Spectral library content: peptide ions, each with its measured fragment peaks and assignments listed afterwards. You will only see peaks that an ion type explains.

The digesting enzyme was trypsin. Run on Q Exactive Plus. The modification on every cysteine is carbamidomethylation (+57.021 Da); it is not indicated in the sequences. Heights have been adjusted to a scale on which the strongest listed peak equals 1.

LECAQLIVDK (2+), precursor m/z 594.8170
	peak(86.097, 1.000) "immonium L/I"
	peak(129.102, 0.352) "y1-H2O+"
	peak(133.043, 0.209) "immonium C(cam)"
	peak(147.113, 0.241) "y1+"
	peak(215.139, 0.317) "a2+"
	peak(243.134, 0.154) "b2+"
	peak(262.139, 0.109) "y2+"
	peak(361.208, 0.128) "y3+"
	peak(587.375, 0.086) "y5+"
	peak(786.469, 0.155) "y7+"
	peak(946.500, 0.384) "y8+"
	peak(1075.539, 0.110) "y9+"
How sure: 0.99

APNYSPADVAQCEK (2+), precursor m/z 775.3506
	peak(129.102, 0.051) "y1-H2O+"
	peak(136.076, 0.070) "immonium Y"
	peak(141.102, 0.173) "a2+"
	peak(169.097, 0.125) "b2+"
	peak(212.103, 0.185) "internal-PN"
	peak(283.141, 0.097) "b3+"
	peak(375.166, 0.092) "internal-PNY"
	peak(418.208, 0.138) "a4+"
	peak(428.193, 0.047) "b4-H2O+"
	peak(436.186, 0.074) "y3+"
	peak(446.202, 0.096) "b4+"
	peak(462.199, 0.067) "internal-PNYS"
	peak(515.220, 0.057) "b5-H2O+"
	peak(533.237, 0.146) "b5+"
	peak(564.246, 0.050) "y4+"
	peak(635.278, 0.114) "y5+"
	peak(734.349, 0.116) "y6+"
	peak(739.835, 0.092) "y13++"
	peak(766.832, 0.081) "precursor-NH3++"
	peak(1017.465, 1.000) "y9+"
	peak(1104.500, 0.542) "y10+"
	peak(1267.563, 0.108) "y11+"
How sure: 0.99

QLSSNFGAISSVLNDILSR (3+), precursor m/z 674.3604
	peak(175.117, 0.058) "y1+"
	peak(214.153, 0.049) "a2+"
	peak(242.149, 0.048) "b2+"
	peak(262.149, 0.108) "y2+"
	peak(343.157, 0.047) "internal-LND"
	peak(375.232, 0.116) "y3+"
	peak(488.315, 0.191) "y4+"
	peak(530.255, 0.054) "b5+"
	peak(603.341, 0.153) "y5+"
	peak(660.292, 0.089) "b6-NH3+"
	peak(717.387, 0.659) "y6+"
	peak(734.339, 0.181) "b7+"
	peak(787.365, 0.138) "b8-H2O+"
	peak(788.354, 0.296) "b8-NH3+"
	peak(805.377, 0.507) "b8+"
	peak(813.440, 0.070) "y7-NH3+"
	peak(830.465, 1.000) "y7+"
	peak(901.439, 0.055) "b9-NH3+"
	peak(918.459, 0.190) "b9+"
	peak(929.533, 0.236) "y8+"
	peak(987.480, 0.107) "b10-H2O+"
	peak(1016.563, 0.323) "y9+"
	peak(1074.510, 0.075) "b11-H2O+"
	peak(1086.573, 0.060) "y10-NH3+"
	peak(1103.596, 0.578) "y10+"
How sure: 0.99